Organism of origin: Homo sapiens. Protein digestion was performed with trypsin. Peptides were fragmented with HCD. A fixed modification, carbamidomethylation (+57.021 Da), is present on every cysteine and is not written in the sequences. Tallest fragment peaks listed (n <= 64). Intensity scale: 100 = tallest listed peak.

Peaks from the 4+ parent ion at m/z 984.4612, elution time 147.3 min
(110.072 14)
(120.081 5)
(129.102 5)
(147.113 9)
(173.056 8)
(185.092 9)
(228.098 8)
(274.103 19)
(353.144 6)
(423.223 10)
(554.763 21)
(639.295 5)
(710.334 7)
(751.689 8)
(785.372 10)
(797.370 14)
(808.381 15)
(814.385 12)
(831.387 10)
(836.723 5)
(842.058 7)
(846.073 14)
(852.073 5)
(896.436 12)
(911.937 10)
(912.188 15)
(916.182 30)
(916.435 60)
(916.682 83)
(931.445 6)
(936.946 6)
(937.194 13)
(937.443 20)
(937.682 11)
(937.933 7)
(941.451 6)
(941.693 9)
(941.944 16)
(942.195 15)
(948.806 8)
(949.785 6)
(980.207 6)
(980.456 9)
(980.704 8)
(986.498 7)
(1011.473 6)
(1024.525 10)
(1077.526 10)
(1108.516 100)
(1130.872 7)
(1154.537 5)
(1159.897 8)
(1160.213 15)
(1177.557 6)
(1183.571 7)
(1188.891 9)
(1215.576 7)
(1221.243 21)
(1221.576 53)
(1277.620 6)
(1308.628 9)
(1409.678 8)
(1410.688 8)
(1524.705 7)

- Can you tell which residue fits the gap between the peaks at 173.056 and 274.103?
  They sit 101.047 apart, and that matches threonine (T) (residue mass 101.048).

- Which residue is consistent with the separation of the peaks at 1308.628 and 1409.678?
  Spacing 101.050 -> threonine (T), residue mass 101.048.

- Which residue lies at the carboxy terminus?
  Lysine, i.e. K.

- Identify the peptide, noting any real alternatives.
  GDTPSSCCIINNSNGNRTIVLHDTSLPDVSATDFEK
Certainty: 99%

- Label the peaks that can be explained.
  147.11 is y1 | 423.22 is y3 | 639.30 is y5 | 710.33 is y6 | 797.37 is y7 | 896.44 is y8 | 1011.47 is y9 | 1108.52 is y10 | 554.76 is y10^2 | 1308.63 is y12 | 1409.68 is y13 | 1524.71 is y14 | 831.39 is y15^2 | 948.81 is y26^3 | 986.50 is y27^3 | 1077.53 is y29^3 | 1130.87 is y30^3 | 1159.90 is y31^3 | 1188.89 is y32^3 | 1221.24 is y33^3 | 916.18 is y33^4 | 941.45 is y34^4 | 173.06 is b2 | 274.10 is b3 | 129.10 is y1-H2O | 353.14 is b4-H2O | 980.21 is parent-NH3^4 | 185.09 is int(PS) | 110.07 is immonium H | 120.08 is immonium F | 916.44 is y33^4 13C | 916.68 is y33^4 13C2 | 941.69 is y34^4 13C | 941.94 is y34^4 13C2 | 942.20 is y34^4 13C3 | 980.46 is parent-NH3^4 13C | 980.70 is parent-NH3^4 13C2 | 1221.58 is y33^3 13C | 1410.69 is y13 13C